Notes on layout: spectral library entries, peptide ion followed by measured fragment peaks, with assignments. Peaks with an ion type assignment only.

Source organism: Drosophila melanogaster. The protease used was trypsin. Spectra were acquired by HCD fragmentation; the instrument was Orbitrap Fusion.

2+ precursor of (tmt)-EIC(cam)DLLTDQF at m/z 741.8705
120.081 104 immonium F
166.086 58 y1
189.087 42 internal TD-CO
199.071 22 internal TD-H2O
215.138 35 internal LT
217.081 73 internal TD
230.169 57 intact tag
244.092 75 internal DQ
276.065 25 internal C(cam)D
276.134 104 y2-H2O
277.118 116 y2-NH3
294.144 21 y2
331.217 29 a1
359.212 115 b1
392.144 28 y3-NH3
444.301 42 a2
472.296 116 b2
632.328 49 b3
747.354 999 b4
832.443 55 a5
860.438 386 b5
945.526 33 a6
973.523 79 b6
Confidence: secure, 99%

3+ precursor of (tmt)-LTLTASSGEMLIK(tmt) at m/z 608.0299
230.170 316 intact tag
274.103 160 internal SGE
343.254 225 b1
376.276 999 y1
444.301 202 b2
489.359 961 y2
557.386 362 b3
602.444 344 y3
640.423 380 b4-H2O
658.436 318 b4
729.470 306 b5
733.484 142 y4
816.503 189 b6
885.522 112 b7-H2O
960.556 174 b8
1089.595 515 b9
Confidence: secure, 99%

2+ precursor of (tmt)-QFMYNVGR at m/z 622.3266
112.087 139 immonium R-NH3
120.081 108 immonium F
136.076 379 immonium Y
158.092 200 y1-NH3
175.119 474 y1
215.114 140 y2-NH3
230.170 999 intact tag
232.140 108 y2
278.113 179 internal YN
330.233 206 a1
358.228 357 b1
409.154 95 internal MYN
428.225 112 y4-NH3
477.301 92 a2
505.297 418 b2
608.311 128 y5
636.337 599 b3
739.354 141 y6
771.406 80 a4
799.400 291 b4
886.422 302 y7
913.444 450 b5
Confidence: secure, 99%

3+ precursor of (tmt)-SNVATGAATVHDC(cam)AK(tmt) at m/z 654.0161
110.071 999 immonium H
230.170 355 intact tag
237.134 52 internal VH
253.093 208 internal HD
376.275 268 y1
430.218 373 y5++
431.244 147 b2
447.312 260 y2
502.317 101 a3
530.279 64 y7++
530.312 300 b3
601.349 338 b4
607.342 608 y3
702.396 185 b5
722.369 826 y4
741.407 53 b6-H2O
759.418 357 b6
802.461 67 a7
830.456 401 b7
859.428 479 y5
901.491 370 b8
958.502 158 y6
974.546 60 a9
984.529 177 b9-H2O
1002.540 382 b9
1083.601 84 b10-H2O
Confidence: secure, 99%

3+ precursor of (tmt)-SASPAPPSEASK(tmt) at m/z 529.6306
157.097 51 internal SP-CO
167.081 40 internal SP-H2O
185.092 95 internal SP
195.112 65 internal PP
230.170 323 intact tag
264.133 56 internal PPS-H2O
282.144 57 internal PPS
296.124 59 internal PSE-H2O
314.134 44 internal PSE
317.202 98 b1
360.244 57 a2
376.275 256 y1
388.239 190 b2
411.187 67 internal PPSE
424.239 148 y6++
447.276 76 a3
457.260 230 b3-H2O
463.307 321 y2
463.760 56 y7-H2O++
472.766 325 y7++
475.271 630 b3
534.344 309 y3
544.329 59 a4
554.312 81 b4-H2O
572.323 68 b4
615.366 558 a5
643.361 999 b5
663.387 209 y4
750.418 387 y5
829.460 47 y6-H2O
847.471 478 y6
Confidence: secure, 99%